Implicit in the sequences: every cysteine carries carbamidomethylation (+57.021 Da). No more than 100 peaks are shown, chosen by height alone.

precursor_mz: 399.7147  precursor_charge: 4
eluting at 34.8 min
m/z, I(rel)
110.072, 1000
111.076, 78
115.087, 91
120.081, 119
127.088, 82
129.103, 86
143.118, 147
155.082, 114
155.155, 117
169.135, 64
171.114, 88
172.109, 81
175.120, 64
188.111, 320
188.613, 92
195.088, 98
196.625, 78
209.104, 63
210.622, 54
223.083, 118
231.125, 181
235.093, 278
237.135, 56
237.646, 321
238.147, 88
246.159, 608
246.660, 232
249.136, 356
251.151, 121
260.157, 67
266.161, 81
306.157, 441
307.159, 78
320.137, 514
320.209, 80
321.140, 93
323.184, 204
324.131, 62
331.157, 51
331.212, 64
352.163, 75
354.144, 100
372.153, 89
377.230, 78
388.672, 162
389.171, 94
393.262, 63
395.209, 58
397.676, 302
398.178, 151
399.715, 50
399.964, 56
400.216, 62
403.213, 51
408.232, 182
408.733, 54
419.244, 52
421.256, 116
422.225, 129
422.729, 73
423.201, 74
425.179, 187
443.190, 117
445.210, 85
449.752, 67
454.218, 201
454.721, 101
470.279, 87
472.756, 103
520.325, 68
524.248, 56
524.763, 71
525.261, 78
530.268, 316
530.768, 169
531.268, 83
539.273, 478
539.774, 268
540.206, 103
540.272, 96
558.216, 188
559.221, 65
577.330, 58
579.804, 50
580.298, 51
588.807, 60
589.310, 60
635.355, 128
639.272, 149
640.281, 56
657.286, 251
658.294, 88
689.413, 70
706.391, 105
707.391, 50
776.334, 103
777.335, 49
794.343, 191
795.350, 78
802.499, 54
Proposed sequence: KHGPVGLLHVDAHTD, high
Modifications: none
Calculated mass: 1594.8216 Da
Explained intensity: 64%
From protein: Guanidino acid hydrolase, mitochondrial (AGMAT, Q9BSE5)
Protein's organism: Homo sapiens
Order taken from the database: K1-H2, G6-L7, T14-D15
Annotation: {"110.072": "immonium H", "539.273": "y10²⁺", "306.157": "b3-NH3", "249.136": "b2-NH3", "530.268": "y10-H2O²⁺", "397.676": "y7²⁺", "235.093": "y2", "539.774": "y10²⁺ isotope", "657.286": "y6", "323.184": "b3", "454.218": "y8²⁺", "794.343": "y7", "558.216": "y5", "425.179": "y4-H2O", "530.768": "y10-H2O²⁺ isotope", "388.672": "y7-H2O²⁺", "398.178": "y7²⁺ isotope", "639.272": "y6-H2O", "143.118": "internal GL-CO", "251.151": "b5-H2O²⁺", "443.190": "y4", "421.256": "internal GLLH", "155.082": "internal GP", "776.334": "y7-H2O", "540.206": "y5-H2O", "454.721": "y8²⁺ isotope", "354.144": "y3-H2O", "195.088": "internal HG", "540.272": "y10²⁺ 2nd isotope", "389.171": "y7-H2O²⁺ isotope", "372.153": "y3", "171.114": "internal GL", "658.294": "y6 isotope", "470.279": "b9²⁺", "445.210": "y8-H2O²⁺", "531.268": "y10-H2O²⁺ 2nd isotope", "127.088": "internal GP-CO", "266.161": "b2", "111.076": "immonium H isotope", "307.159": "b3-NH3 isotope", "795.350": "y7 isotope", "352.163": "internal HVD", "423.201": "internal HVDA", "689.413": "b7", "260.157": "b5²⁺", "559.221": "y5 isotope", "209.104": "internal AH", "324.131": "internal DAH", "400.216": "precursor⁴⁺ 2nd isotope", "588.807": "y11²⁺", "589.310": "y11²⁺ isotope", "395.209": "precursor-H2O⁴⁺", "577.330": "b11²⁺", "399.964": "precursor⁴⁺ isotope", "640.281": "y6-H2O isotope", "237.135": "internal HV", "802.499": "b8", "210.622": "b4²⁺", "403.213": "b4-NH3", "399.715": "precursor⁴⁺", "579.804": "y11-H2O²⁺", "777.335": "y7-H2O isotope"}

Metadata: Origin (species): Homo sapiens. MS2 fragmentation method: HCD.